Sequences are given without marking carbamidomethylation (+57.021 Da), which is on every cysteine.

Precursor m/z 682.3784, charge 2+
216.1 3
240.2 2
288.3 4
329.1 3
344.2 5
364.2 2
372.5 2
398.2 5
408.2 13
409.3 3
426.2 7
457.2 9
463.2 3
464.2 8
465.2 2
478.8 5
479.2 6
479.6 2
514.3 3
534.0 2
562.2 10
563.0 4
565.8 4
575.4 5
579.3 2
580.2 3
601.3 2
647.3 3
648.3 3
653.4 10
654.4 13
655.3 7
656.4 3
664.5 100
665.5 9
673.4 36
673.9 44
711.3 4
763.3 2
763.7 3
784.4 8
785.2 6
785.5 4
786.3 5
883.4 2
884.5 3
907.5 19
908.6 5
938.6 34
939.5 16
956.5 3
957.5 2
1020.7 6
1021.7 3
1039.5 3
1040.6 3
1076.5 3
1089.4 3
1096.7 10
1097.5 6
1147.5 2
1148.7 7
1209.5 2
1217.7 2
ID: SQQLGSVSLFVAK (99%)
PTMs: none
Formula: C61H102N16O19
Calculated monoisotopic mass: 1362.7507 Da
Mass error: -6.2 ppm
Intensity explained: 44%
Bond coverage: 8 of 12
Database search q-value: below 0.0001
Fragment annotation: b2 (216.1), b3 (344.2), b4 (457.2), y4 (464.2), y4+i (465.2), b5 (514.3), b6 (601.3), y6-17 (647.3), y6 (664.5), y6+i (665.5), p-18(2+) (673.4), b9-17 (883.4), y9 (907.5), y9+i (908.6), y10 (1020.7), y10+i (1021.7), y11 (1148.7), b12 (1217.7)

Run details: The sample is from Prymnesium parvum. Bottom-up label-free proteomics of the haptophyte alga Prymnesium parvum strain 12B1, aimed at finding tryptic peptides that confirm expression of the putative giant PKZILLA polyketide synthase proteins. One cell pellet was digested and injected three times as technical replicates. The sample: strain: 12B1; material: lyophilized cell pellet; extract: tryptic peptides (urea/SDS lysate). Protease for the digest: trypsin. Instrument and fragmentation method: Orbitrap Fusion, CID. Low-resolution MS/MS; allow 0.5 m/z on fragment masses.